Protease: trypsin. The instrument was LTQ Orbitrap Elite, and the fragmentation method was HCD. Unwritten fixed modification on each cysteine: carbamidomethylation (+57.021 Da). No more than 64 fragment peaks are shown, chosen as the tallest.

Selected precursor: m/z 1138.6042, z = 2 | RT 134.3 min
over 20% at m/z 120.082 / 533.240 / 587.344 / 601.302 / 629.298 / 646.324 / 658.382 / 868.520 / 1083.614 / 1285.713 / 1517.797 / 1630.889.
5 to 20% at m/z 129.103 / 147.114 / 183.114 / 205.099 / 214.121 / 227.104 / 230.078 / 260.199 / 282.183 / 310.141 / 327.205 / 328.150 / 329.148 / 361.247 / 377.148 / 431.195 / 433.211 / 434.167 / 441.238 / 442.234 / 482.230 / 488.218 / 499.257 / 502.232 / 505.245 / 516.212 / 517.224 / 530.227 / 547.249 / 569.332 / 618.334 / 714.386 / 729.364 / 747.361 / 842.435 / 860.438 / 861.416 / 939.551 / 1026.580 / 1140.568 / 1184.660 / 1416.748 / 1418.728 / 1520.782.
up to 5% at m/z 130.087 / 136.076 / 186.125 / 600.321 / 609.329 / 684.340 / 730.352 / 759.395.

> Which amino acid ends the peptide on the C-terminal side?
K, that is, lysine.

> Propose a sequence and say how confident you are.
IGFDNVITMTTGSAPIAPETIK
ID confidence: firm

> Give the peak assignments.
147.11: y1
260.20: y2
361.25: y3
587.34: y5
658.38: y6
868.52: y8
939.55: y9
1083.61: y11
1184.66: y12
1285.71: y13
1416.75: y14
1517.80: y15
1630.89: y16
433.21: b4
547.25: b5
646.32: b6
129.10: y1-18
130.09: y1-17
569.33: y5-18
530.23: b5-17
629.30: b6-17
186.13: int. NV-28
205.10: int. GF
214.12: int. NV
227.10: int. PE
230.08: int. DN
282.18: int. API
310.14: int. PET-18
327.21: int. NVI
328.15: int. PET
329.15: int. DNV
377.15: int. FDN
434.17: int. GFDN
441.24: int. PETI
442.23: int. DNVI
609.33: int. PIAPET
120.08: immonium F

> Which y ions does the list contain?
y1, y2, y3, y5, y6, y8, y9, y11, y12, y13, y14, y15 and y16.

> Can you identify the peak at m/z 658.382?
What appears at m/z 658.382 is y6, namely the last 6 residues (APETIK), charge 1+.

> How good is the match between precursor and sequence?
Using the theoretical m/z of 1138.5958, one obtains an error of +7.4 ppm.

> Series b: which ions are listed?
b4, b5 and b6.